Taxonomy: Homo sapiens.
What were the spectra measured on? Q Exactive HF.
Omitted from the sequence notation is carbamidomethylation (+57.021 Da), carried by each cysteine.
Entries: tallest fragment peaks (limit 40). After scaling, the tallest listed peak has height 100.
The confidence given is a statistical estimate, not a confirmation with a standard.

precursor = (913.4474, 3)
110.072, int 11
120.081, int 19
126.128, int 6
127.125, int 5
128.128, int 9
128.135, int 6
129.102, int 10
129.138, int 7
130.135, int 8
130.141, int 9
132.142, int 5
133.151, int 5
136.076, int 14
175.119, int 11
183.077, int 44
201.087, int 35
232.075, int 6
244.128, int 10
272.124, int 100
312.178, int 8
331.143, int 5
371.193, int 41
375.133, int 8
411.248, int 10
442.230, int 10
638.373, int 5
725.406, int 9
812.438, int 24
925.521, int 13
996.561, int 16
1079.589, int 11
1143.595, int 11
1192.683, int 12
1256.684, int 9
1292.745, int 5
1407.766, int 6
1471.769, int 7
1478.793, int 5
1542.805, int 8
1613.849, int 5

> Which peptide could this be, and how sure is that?
[Acetyl]-SAAVACVDYFAADVLM[Oxidation]AISSGAVVHR, probability 99%

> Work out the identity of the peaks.
imm H 110.07 | imm F 120.08 | imm Y 136.08 | y1 175.12 | b2-H2O 183.08 | b2 201.09 | internal-AC 232.08 | a3 244.13 | b3 272.12 | y2 312.18 | internal-VAC 331.14 | b4 371.19 | internal-CVD 375.13 | y3 411.25 | b5 442.23 | y6 638.37 | y7 725.41 | y8 812.44 | y9 925.52 | y10 996.56 | y11-CH4SO 1079.59 | y11 1143.60 | y12-CH4SO 1192.68 | y12 1256.68

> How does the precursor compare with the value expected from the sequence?
The expected m/z is 913.4474, making the error 0.0 ppm.

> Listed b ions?
b2, b3, b4 and b5.